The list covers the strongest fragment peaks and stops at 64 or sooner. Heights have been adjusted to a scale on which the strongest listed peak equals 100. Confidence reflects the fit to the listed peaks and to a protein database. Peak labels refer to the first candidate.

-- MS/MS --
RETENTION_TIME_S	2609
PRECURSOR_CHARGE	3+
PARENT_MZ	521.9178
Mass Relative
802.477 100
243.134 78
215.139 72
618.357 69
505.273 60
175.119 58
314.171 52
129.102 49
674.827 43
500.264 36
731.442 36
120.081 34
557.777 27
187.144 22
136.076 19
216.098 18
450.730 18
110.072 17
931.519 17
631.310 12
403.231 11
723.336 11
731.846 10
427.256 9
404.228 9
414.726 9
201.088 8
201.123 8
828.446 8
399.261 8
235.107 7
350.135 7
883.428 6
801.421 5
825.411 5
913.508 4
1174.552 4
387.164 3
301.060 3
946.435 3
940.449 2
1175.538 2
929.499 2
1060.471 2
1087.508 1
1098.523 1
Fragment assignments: 175.119 -> y1 +R; 403.231 -> y3 +LD; 450.730 -> y7^2; 500.264 -> y8^2 +V; 557.777 -> y9^2 +D; 631.310 -> y10^2 +F; 674.827 -> y11^2 +S; 731.846 -> y12^2 +N; 216.098 -> b2 +TN; 883.428 -> y7-NH3; 723.336 -> y12-NH3^2; 350.135 -> internal-SFD; 120.081 -> imm. F
Top hit: TNSFDVPREDLDR (very strong, 99%)
Modified residues: none; Chemical formula: C65H102N20O25; Monoisotopic mass: 1562.7325 Da; Precursor mass error: -0.6 ppm; Explained intensity: 30%; Bonds covered: 8 of 12; Protein match: Homeobox protein Rhox5 (Rhox5, P52651); Taxon: Mus musculus

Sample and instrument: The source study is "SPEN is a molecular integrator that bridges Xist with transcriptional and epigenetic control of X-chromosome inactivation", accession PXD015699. Taxon: Mus musculus. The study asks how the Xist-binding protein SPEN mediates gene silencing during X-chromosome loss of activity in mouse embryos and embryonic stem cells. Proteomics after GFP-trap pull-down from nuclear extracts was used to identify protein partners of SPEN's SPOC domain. Digested with trypsin. Spectra were acquired by HCD fragmentation; the instrument was Q Exactive HF-X.